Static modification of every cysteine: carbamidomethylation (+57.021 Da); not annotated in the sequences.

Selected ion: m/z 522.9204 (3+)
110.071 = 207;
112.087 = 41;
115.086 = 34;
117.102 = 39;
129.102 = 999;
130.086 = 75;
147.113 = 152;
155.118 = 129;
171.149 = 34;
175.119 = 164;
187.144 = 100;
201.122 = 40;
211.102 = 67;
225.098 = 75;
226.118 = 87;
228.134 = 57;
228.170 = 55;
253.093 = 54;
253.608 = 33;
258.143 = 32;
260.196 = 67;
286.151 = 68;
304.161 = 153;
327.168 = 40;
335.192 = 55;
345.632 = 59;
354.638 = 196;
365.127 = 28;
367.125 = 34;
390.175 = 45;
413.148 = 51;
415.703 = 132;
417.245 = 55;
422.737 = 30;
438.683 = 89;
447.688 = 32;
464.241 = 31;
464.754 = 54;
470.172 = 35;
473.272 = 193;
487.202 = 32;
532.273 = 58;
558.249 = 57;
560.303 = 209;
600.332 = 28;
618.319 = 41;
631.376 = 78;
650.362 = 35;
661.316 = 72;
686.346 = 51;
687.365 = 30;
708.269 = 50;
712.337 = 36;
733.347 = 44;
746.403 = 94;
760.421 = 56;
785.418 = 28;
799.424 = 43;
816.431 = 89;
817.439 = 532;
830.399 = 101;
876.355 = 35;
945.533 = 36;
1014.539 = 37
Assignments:
ion	m/z
y1	147.11
y3	335.19
y5	560.30
y7	760.42
b2	225.10
b5++	253.61
b7	708.27
b7++	354.64
b9++	447.69
y1-H2O	129.10
y1-NH3	130.09
b7-H2O++	345.63
b9-H2O	876.36
b9-H2O++	438.68
int(PQT)	327.17
Imm-H	110.07
Matches:
1. HSSHGSDVSLPQTSK: secure
Molecular formula: C64H103N21O25; Precursor error: -2.6 ppm; Bonds covered: 8 of 14; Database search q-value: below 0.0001; From protein: A-kinase anchor protein 13 (Akap13, E9Q394); Location: 1450-1464; Neutral mass: 1565.739 Da; Stretches of unproven order: H1-S2, S3-G5, S6-D7, P11-Q12, T13-S14
Further peaks fit a co-eluting peptide: VKADTNGVIK (2+, m/z 522.81): b2 228.17, y2 260.20, y6 631.38, b7 686.35, y7 746.40, b8 785.42, y8 817.44, y9 945.53

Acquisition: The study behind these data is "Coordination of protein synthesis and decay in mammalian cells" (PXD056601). The sample under study is from Mus musculus. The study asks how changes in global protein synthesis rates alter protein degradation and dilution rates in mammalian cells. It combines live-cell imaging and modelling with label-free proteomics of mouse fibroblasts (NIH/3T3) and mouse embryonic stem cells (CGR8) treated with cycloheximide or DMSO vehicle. The protein sample was treated with trypsin for digestion. Mass spectrometer: Orbitrap Exploris 480. Fragmentation method: HCD.